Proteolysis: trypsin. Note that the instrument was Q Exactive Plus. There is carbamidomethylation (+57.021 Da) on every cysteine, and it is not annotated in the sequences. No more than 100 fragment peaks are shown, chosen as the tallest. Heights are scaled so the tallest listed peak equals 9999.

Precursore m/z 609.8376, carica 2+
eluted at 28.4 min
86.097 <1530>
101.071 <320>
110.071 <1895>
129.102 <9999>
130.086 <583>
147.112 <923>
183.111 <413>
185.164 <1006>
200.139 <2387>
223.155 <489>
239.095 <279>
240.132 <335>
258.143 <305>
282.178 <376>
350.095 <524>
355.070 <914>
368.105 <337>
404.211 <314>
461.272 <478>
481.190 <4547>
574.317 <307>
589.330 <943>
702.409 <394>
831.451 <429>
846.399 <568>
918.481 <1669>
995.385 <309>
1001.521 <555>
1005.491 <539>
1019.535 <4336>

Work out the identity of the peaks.
147.112 is y_1 +K | 461.272 is y_4 +SQV | 589.330 is y_5 +Q | 702.409 is y_6 +I | 831.451 is y_7 +E | 918.481 is y_8 +S | 1019.535 is y_9 +T | 574.317 is y_10^2 +K | 200.139 is b_2 +AK | 129.102 is y_1-H2O | 130.086 is y_1-NH3 | 1001.521 is y_9-H2O | 183.111 is b_2-NH3 | 86.097 is imm. L/I | 101.071 is imm. Q

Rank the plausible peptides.
AKTSEIQSQVK (confident, 99%)

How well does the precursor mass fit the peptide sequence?
The error is -0.8 ppm relative to the theoretical m/z of 609.8381.

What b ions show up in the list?
b2.